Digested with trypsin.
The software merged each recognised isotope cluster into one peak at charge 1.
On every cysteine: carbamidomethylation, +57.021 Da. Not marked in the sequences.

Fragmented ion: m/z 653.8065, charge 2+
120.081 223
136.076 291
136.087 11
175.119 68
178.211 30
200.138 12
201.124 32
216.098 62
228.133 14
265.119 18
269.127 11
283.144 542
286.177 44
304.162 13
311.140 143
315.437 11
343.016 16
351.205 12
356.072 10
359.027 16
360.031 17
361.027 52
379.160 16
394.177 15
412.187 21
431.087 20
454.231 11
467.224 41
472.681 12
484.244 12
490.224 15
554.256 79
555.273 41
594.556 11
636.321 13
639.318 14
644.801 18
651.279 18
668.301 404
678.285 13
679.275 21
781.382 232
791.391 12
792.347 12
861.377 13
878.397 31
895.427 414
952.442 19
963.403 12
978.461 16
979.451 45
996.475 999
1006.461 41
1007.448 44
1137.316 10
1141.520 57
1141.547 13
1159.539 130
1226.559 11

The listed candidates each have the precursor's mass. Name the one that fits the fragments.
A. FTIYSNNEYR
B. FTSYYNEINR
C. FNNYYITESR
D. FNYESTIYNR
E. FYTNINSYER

Candidate E, FYTNINSYER. Matched b and y ions stand at 3 for A, 2 for B, 2 for C, 2 for D and 12 for E.

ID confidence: very high, 99%
Peak labels:
| m/z | ion |
|---|---|
| 175.119 | y1 |
| 304.162 | y2 |
| 467.224 | y3 |
| 554.256 | y4 |
| 668.301 | y5 |
| 781.382 | y6 |
| 895.427 | y7 |
| 996.475 | y8 |
| 1159.539 | y9 |
| 311.140 | b2 |
| 412.187 | b3 |
| 639.318 | b5 |
| 651.279 | y5-NH3 |
| 878.397 | y7-NH3 |
| 978.461 | y8-H2O |
| 979.451 | y8-NH3 |
| 490.224 | y8-NH3++ |
| 1141.520 | y9-H2O |
| 394.177 | b3-H2O |
| 283.144 | a2 |
| 644.801 | parent-H2O++ |
| 200.138 | int(NI-CO) |
| 216.098 | int(TN) |
| 228.133 | int(NI) |
| 265.119 | int(YT) |
| 379.160 | int(YTN) |
| 120.081 | imm. F |
| 136.076 | imm. Y |